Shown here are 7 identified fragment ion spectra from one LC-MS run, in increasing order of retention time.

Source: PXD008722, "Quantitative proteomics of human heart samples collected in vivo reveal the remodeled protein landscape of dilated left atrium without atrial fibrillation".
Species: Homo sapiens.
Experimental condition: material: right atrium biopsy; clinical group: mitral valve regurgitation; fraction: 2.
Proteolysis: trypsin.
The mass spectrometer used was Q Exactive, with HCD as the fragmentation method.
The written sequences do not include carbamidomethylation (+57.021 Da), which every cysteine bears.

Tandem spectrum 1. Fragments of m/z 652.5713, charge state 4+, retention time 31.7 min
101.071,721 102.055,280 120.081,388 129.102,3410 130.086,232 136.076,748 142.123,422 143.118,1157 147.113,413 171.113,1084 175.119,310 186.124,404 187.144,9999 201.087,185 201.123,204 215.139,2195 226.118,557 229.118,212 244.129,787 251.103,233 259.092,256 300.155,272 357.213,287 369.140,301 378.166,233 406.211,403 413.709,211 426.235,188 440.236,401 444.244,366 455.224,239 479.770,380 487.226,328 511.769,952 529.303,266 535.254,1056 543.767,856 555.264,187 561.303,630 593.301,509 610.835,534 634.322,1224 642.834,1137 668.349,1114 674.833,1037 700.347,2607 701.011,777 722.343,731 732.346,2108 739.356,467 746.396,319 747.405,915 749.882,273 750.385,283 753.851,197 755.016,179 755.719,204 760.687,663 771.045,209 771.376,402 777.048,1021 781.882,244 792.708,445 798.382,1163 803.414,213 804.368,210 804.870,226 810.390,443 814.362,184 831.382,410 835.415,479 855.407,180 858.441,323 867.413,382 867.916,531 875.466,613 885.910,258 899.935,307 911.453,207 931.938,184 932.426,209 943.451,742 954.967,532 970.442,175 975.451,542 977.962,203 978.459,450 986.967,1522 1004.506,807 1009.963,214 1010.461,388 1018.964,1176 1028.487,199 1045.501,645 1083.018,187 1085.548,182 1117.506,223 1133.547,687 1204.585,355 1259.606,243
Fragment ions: a2 = 187.144; y12-CH4SO²⁺ = 700.347; b2 = 215.139; y12²⁺ = 732.346; y18-CH4SO²⁺ = 986.967; y18²⁺ = 1018.964; y21³⁺ = 798.382; y11-CH4SO²⁺ = 642.834; y9-NH3²⁺ = 535.254; y11²⁺ = 674.833; y9-CH4SO²⁺ = 511.769; y9²⁺ = 543.767; int(DK) = 244.129; immonium Y = 136.076; y17-CH4SO²⁺ = 943.451; y19³⁺ = 722.343; y20³⁺ = 760.687; y10-CH4SO²⁺ = 561.303; y17²⁺ = 975.451; y15²⁺ M+1 = 867.916; y10²⁺ = 593.301; y15-CH4SO²⁺ = 835.415; b21³⁺ = 792.708; y14²⁺ = 810.390; y18-NH3²⁺ = 1010.461; y15²⁺ = 867.413; int(IDKS) = 444.244; y8²⁺ = 487.226; y1 = 175.119; y16-CH4SO²⁺ = 899.935; int(IDK) = 357.213; y13-CH4SO²⁺ M+1 = 750.385; immonium E = 102.055; y13-CH4SO²⁺ = 749.882; y13²⁺ = 781.882; b12 = 1259.606; y8-CH4SO²⁺ = 455.224; int(VDY) = 378.166; y3³⁺ = 130.086; y18-H2O²⁺ = 1009.963; int(ID) = 229.118; y7²⁺ = 413.709; int(ID-CO) = 201.123; b10-NH3 = 1028.487; y19²⁺ = 1083.018; y16²⁺ = 931.938
Likeliest peptide: TIIDKSSENGVDYVIM(ox)GM(ox)PHRGR [high]
Theoretical neutral mass: 2606.2581 Da; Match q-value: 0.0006; Protein: 2-oxoglutarate dehydrogenase complex component E1 (OGDH, Q02218); Position in protein: 292-314; Neutral mass: 2606.256 Da

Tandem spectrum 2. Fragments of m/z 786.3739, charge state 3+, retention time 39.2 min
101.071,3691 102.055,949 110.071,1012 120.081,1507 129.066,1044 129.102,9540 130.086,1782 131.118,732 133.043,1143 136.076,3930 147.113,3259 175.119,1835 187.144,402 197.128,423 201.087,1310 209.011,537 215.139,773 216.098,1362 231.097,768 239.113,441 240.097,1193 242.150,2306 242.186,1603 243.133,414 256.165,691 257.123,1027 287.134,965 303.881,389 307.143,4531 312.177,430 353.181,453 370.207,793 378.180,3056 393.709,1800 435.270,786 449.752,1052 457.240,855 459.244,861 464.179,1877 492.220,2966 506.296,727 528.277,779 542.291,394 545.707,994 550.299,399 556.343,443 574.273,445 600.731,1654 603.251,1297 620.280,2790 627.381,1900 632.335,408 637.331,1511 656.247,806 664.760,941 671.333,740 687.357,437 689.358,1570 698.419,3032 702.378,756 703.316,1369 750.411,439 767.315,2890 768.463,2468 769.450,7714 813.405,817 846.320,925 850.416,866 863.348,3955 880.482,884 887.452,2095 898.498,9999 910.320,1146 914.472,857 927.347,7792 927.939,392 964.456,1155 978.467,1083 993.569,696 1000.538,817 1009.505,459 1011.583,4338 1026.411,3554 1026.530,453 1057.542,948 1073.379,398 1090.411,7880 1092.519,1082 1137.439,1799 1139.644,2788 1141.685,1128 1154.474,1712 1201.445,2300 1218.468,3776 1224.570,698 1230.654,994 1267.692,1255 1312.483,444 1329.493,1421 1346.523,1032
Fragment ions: b9 = 898.498; y1-H2O = 129.102; y8 = 1090.411; y7 = 927.347; b8 = 769.450; y2 = 307.143; b10 = 1011.583; y7-CH4SO = 863.348; immonium Y = 136.076; y9 = 1218.468; immonium Q = 101.071; y8-CH4SO = 1026.411; y1 = 147.113; y3 = 378.180; b7 = 698.419; y4 = 492.220; y6 = 767.315; y5 = 620.280; b11 = 1139.644; int(LQ) = 242.150; y9-NH3 = 1201.445; b6 = 627.381; y7²⁺ = 464.179; y1-NH3 = 130.086; y9-CH4SO = 1154.474; b2 = 242.186; y10-NH3 = 1329.493; y6-CH4SO = 703.316; int(SQ) = 216.098; int(AE) = 201.087; y5-NH3 = 603.251; b12 = 1267.692; y7-NH3 = 910.320; immonium C(cam) = 133.043; b9²⁺ = 449.752; y10 = 1346.523; int(QQ) = 257.123; y8²⁺ = 545.707; int(SQA) = 287.134; immonium E = 102.055; b9-H2O = 880.482; int(LQQ) = 370.207; int(EL-CO) = 215.139; b10²⁺ = 506.296; b10-H2O = 993.569; b5 = 556.343; int(EL) = 243.133; y8-NH3 = 1073.379
Likeliest peptide: IKVSQAAAELQQYCM(ox)QNACK [high]
Theoretical neutral mass: 2356.0974 Da; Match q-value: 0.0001; Protein: Guanine nucleotide-binding protein G(I)/G(S)/G(O) subunit gamma-10 (GNG10, P50151); Position in protein: 26-45; Neutral mass: 2356.100 Da

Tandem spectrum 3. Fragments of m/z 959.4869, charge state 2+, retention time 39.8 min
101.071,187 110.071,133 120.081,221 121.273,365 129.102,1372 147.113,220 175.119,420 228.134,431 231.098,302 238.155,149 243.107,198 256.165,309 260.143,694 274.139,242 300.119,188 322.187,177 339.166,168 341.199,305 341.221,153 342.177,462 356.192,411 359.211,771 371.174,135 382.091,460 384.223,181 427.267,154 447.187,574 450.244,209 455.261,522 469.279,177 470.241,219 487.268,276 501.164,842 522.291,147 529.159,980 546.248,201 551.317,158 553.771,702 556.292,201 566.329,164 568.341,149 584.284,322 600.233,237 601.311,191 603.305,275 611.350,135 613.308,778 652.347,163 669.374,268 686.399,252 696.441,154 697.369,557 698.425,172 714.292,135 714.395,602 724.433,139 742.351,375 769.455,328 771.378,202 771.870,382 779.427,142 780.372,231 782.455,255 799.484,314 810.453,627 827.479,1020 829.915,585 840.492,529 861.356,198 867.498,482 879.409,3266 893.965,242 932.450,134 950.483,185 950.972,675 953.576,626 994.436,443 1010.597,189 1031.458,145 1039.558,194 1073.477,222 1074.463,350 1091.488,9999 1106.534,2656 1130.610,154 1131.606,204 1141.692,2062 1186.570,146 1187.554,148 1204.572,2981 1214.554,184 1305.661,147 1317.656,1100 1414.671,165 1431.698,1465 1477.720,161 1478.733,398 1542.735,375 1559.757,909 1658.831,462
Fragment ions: y8 = 1091.488; y6 = 879.409; y9 = 1204.572; y11 = 1431.698; y10 = 1317.656; b7 = 827.479; y12 = 1559.757; y4 = 613.308; b3 = 359.211; b2 = 260.143; prec-NH3²⁺ = 950.972; b7-NH3 = 810.453; b6 = 714.395; y13²⁺ = 829.915; b6-NH3 = 697.369; int(VQNL) = 455.261; y13 = 1658.831; int(VQN) = 342.177; y7 = 994.436; int(VQ) = 228.134; y1 = 175.119; int(QNL) = 356.192; y12-NH3²⁺ = 771.870; y12-NH3 = 1542.735; y5 = 742.351; y8-NH3 = 1074.463; b5-NH3 = 584.284; a7 = 799.484; b3-H2O = 341.199; b4 = 487.268; a6 = 686.399; y14²⁺ = 893.965; y8-H2O = 1073.477; immonium F = 120.081; b4-NH3 = 470.241; y3 = 450.244; y12-H2O²⁺ = 771.378; y8²⁺ = 546.248; int(QN) = 243.107; b9 = 1039.558; b5 = 601.311; immonium Q = 101.071; prec-H2O²⁺ = 950.483; y2 = 322.187; int(QNLL) = 469.279; y11-NH3 = 1414.671; y9-NH3 = 1187.554; b11 = 1305.661; y9-H2O = 1186.570; immonium H = 110.071
Likeliest peptide: MKVQNLLPDHEYQFR [high]
Theoretical neutral mass: 1916.9567 Da; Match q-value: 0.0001; Protein: Titin (TTN, Q8WZ42); Position in protein: 19382-19396; Neutral mass: 1916.959 Da

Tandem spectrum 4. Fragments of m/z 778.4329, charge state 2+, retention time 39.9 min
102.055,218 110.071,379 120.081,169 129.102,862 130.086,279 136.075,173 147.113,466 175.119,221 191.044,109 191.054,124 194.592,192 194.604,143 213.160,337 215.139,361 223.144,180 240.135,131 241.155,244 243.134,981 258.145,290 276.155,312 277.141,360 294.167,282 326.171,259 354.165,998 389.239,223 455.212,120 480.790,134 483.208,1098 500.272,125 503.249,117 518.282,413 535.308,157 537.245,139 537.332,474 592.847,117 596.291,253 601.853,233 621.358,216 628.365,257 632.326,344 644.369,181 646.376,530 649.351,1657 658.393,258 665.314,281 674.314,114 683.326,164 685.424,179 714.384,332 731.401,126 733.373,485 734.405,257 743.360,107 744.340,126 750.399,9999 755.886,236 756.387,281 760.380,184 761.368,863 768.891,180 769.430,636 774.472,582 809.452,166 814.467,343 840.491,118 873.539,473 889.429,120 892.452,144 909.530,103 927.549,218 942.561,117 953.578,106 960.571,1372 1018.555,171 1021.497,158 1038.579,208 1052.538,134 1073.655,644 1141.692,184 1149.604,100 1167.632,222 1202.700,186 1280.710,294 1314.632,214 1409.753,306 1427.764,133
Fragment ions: y8 = 960.571; b4 = 483.208; b3 = 354.165; y1-H2O = 129.102; y9 = 1073.655; prec-H2O²⁺ = 769.430; y6 = 774.472; y5 = 646.376; y9²⁺ = 537.332; y7 = 873.539; y1 = 147.113; y4 = 518.282; y2 = 276.155; b12 = 1409.753; b11 = 1280.710; y2-H2O = 258.145; b6-H2O = 665.314; y1-NH3 = 130.086; a3 = 326.171; y11²⁺ = 658.393; y5-H2O = 628.365; b5 = 596.291; y10²⁺ = 601.853; y3 = 389.239; b10 = 1167.632; immonium E = 102.055; b9 = 1038.579; y10 = 1202.700; b6 = 683.326; y8²⁺ = 480.790; y4-H2O = 500.272; a4 = 455.212; y10-H2O²⁺ = 592.847; y8-H2O = 942.561; b10-H2O = 1149.604
Likeliest peptide: (pyro)-QELELSVKKELEK [high]
Theoretical neutral mass: 1554.8505 Da; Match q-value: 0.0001; Protein: UTP--glucose-1-phosphate uridylyltransferase (UGP2, Q16851); Position in protein: 26-38; Neutral mass: 1554.851 Da
Apparently also in the isolation window: ITYRELLETTCR, charge 2, m/z 777.90; its peaks: y1 = 175.119; b2 = 215.139; y4 = 537.245; y7 = 892.452; b8 = 1018.555; y8 = 1021.497

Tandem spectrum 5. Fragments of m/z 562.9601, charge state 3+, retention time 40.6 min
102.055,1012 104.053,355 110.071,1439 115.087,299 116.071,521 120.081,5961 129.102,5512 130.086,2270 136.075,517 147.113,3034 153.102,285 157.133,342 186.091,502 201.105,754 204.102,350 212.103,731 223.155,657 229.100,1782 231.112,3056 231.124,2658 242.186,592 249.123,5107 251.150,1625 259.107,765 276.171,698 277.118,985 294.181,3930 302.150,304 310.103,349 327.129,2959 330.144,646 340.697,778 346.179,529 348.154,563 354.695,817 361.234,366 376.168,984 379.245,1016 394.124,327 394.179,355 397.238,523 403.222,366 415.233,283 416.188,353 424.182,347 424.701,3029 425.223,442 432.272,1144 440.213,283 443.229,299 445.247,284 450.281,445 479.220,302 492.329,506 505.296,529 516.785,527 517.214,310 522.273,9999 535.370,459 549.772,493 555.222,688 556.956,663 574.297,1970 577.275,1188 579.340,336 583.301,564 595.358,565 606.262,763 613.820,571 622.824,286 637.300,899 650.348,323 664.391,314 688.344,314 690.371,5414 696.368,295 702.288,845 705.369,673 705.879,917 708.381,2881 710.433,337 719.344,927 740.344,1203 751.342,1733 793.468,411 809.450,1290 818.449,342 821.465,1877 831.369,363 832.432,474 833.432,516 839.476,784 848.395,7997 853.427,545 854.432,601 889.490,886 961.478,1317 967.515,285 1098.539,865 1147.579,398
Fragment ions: y4 = 522.273; y7 = 848.395; immonium F = 120.081; y1-H2O = 129.102; a2 = 249.123; y2 = 294.181; y1 = 147.113; y7²⁺ = 424.701; int(PND) = 327.129; b6-H2O = 708.381; y1-NH3 = 130.086; b10-H2O²⁺ = 574.297; b7-H2O = 821.465; int(PM) = 229.100; y6 = 751.342; int(HL) = 251.150; immonium H = 110.071; y8 = 961.478; int(LKH) = 379.245; a1 = 102.055; b2 = 277.118; int(PMF) = 376.168; y12²⁺ = 705.879; y5 = 637.300; y9 = 1098.539; int(PNDPMF) = 702.288; b6-H2O²⁺ = 354.695; b7 = 839.476; b2-H2O = 259.107; int(PM-CO) = 201.105; int(PN) = 212.103; y2-H2O = 276.171; int(PNDPM) = 555.222; prec-H2O³⁺ = 556.956; int(HL-CO) = 223.155; b3-H2O = 330.144; int(LK) = 242.186; y10²⁺ = 613.820; b10²⁺ = 583.301; b3 = 348.154; b9-H2O²⁺ = 516.785; int(LKHL) = 492.329; y9²⁺ = 549.772; int(ALKH) = 450.281; y3 = 425.223; b10-H2O = 1147.579; y7-NH3 = 831.369; immonium M = 104.053; y7-NH3²⁺ = 416.188; int(PNDP) = 424.182; b12-H2O²⁺ = 688.344; b4-H2O = 443.229; b11-H2O²⁺ = 622.824; int(LPND) = 440.213
Likeliest peptide: EFALKHLPNDPMFK [high]
Theoretical neutral mass: 1685.8599 Da; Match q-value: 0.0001; Protein: Citrate synthase, mitochondrial (CS, O75390); Position in protein: 362-375; Neutral mass: 1685.858 Da

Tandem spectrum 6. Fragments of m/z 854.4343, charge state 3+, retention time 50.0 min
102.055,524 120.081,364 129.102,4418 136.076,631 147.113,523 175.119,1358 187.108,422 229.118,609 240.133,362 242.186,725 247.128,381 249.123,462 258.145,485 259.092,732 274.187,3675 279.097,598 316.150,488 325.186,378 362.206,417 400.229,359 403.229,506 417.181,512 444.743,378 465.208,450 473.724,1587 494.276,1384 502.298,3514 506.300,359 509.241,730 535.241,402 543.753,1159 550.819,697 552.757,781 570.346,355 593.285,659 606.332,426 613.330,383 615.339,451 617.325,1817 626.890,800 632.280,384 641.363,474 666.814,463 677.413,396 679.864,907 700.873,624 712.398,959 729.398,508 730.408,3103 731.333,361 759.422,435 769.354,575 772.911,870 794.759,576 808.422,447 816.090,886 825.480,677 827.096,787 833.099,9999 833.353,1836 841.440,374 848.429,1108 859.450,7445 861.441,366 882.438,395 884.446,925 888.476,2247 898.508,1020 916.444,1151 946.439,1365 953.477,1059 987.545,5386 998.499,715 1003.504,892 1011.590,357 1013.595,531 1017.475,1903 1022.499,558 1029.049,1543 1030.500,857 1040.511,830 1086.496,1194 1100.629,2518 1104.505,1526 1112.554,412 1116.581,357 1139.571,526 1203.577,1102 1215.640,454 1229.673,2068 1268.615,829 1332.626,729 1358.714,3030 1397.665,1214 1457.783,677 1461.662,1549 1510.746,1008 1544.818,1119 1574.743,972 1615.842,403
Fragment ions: prec-CH4SO³⁺ = 833.099; y7 = 859.450; y8 = 987.545; y2 = 274.187; y4 = 502.298; y6 = 730.408; y11 = 1358.714; y9 = 1100.629; y10 = 1229.673; b9 = 1017.475; b7 = 833.353; y5 = 617.325; b8²⁺ = 473.724; b13 = 1461.662; b10 = 1104.505; y8²⁺ = 494.276; b8 = 946.439; y1 = 175.119; b13-CH4SO = 1397.665; b10-H2O = 1086.496; b10-H2O²⁺ = 543.753; b16²⁺ = 916.444; y13 = 1544.818; prec-H2O³⁺ = 848.429; b11 = 1203.577; b9-CH4SO = 953.477; b14-CH4SO = 1510.746; b14 = 1574.743; y6-H2O = 712.398; y11²⁺ = 679.864; y21³⁺ = 816.090; y13²⁺ = 772.911; b18²⁺ = 1030.500; b10-CH4SO = 1040.511; b12-CH4SO = 1268.615; b10²⁺ = 552.757; int(EE) = 259.092; b9²⁺ = 509.241; b12 = 1332.626; int(LK) = 242.186; y9²⁺ = 550.819; y12 = 1457.783; b11-H2O²⁺ = 593.285; int(VE) = 229.118; b7-CH4SO = 769.354; b11-CH4SO = 1139.571; immonium E = 102.055; b7²⁺ = 417.181; y12²⁺ = 729.398; y3 = 403.229; int(SVE) = 316.150; int(KE) = 258.145; b12²⁺ = 666.814; y10²⁺ = 615.339; b8-NH3²⁺ = 465.208; y14²⁺ = 808.422; y10-H2O²⁺ = 606.332; int(SV) = 187.108; y14 = 1615.842; b8-CH4SO = 882.438; b5 = 632.280; y7-H2O = 841.440; int(KE-H2O) = 240.133; b13²⁺ = 731.333
Likeliest peptide: DRM(ox)VNSNLASVEELKEIDVEVR [high]
Theoretical neutral mass: 2560.2803 Da; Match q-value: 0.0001; Protein: Pyruvate dehydrogenase E1 component subunit alpha, somatic form, mitochondrial (PDHA1, P08559); Position in protein: 322-343; Neutral mass: 2560.281 Da

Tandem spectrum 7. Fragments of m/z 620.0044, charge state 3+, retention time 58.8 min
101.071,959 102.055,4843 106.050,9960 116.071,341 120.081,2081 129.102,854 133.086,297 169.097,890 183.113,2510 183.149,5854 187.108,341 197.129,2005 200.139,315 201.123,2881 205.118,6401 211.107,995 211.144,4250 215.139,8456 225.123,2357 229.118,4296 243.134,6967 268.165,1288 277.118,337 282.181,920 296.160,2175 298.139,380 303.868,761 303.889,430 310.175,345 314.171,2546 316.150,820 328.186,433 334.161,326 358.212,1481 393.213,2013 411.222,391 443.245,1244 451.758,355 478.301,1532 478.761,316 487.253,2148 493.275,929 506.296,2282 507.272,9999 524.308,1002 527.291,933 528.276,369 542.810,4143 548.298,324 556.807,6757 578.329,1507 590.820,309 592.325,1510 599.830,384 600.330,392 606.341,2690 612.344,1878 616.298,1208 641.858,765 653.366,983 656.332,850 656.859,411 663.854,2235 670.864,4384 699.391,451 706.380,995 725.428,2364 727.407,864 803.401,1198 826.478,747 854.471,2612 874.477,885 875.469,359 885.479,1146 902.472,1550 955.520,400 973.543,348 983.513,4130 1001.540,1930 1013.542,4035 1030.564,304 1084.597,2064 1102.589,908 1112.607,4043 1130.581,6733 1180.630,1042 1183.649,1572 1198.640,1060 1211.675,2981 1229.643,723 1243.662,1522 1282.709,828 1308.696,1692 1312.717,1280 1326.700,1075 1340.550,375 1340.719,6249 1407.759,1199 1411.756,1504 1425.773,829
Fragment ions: y1 = 106.050; a2 = 215.139; b2 = 243.134; y2 = 205.118; a1 = 102.055; b3 = 314.171; b2-H2O = 225.123; b5-H2O = 506.296; b11²⁺ = 663.854; b3-H2O = 296.160; int(PLFE) = 487.253; immonium F = 120.081; b4-H2O = 393.213; b11-H2O = 1308.696; int(PLF) = 358.212; int(PLFEE) = 616.298; b12-H2O = 1407.759; b11 = 1326.700; b10 = 1198.640; b10-H2O = 1180.630; b5 = 524.308; b6-H2O = 653.366; immonium Q = 101.071; int(ELRQ) = 527.291; int(LAP) = 282.181; b12 = 1425.773; y3-H2O = 316.150; int(VVE) = 328.186; b10²⁺ M+1 = 600.330; b4 = 411.222; b10²⁺ = 599.830; int(EELR) = 528.276; int(VVE-H2O) = 310.175; y2-H2O = 187.108; y3 = 334.161; b10-H2O²⁺ = 590.820
Likeliest peptide: ELAPLFEELRQVVEVS [high]
Theoretical neutral mass: 1856.9884 Da; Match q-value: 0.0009; Protein: Ragulator complex protein LAMTOR3 (LAMTOR3, Q9UHA4); Position in protein: 109-124; Neutral mass: 1856.991 Da